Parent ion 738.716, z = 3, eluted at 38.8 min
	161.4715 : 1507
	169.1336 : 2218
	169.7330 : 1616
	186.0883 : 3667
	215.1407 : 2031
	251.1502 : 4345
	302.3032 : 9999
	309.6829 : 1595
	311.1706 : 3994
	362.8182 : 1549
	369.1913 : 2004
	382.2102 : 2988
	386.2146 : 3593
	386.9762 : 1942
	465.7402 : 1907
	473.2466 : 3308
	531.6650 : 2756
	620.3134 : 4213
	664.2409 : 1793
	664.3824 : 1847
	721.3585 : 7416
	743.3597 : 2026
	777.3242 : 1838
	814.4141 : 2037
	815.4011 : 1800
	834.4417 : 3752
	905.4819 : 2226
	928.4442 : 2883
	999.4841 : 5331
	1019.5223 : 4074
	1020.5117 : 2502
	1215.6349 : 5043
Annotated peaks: y6 (721.3585); b9 (999.4841); y11 (1215.6349); b2 (251.1502); y5 (620.3134); y9 (1019.5223); internal PVN (311.1706); y7 (834.4417); internal AN (186.0883); y3 (386.2146); y4 (473.2466); internal NAPV (382.2102); b8 (928.4442); b19++ (1020.5117); y8 (905.4819); b7 (814.4141); b6 (743.3597); y3-NH3 (369.1913)
Ranked matches: {"HLYSLEANAPVNALTFSPNR": "confident"}
Monoisotopic mass: 2213.1229 Da
Explained intensity: 66%
Bond coverage: 13 of 19
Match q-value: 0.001
Neutral mass: 2213.126 Da

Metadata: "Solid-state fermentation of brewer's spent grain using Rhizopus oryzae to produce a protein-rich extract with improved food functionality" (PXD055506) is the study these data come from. Species in the dataset: Hordeum vulgare and Rhizopus arrhizus. Proteins extracted in iST PreOmics Lyse buffer with focused ultrasonication, digested with the iST PreOmics kit; LC-MS/MS on a Q Exactive HF. Conditions of this sample: treatment: solid-state fermentation with Rhizopus oryzae; material: brewer's spent grain. Enzyme: trypsin. MS instrument: Q Exactive HF | fragmentation: HCD.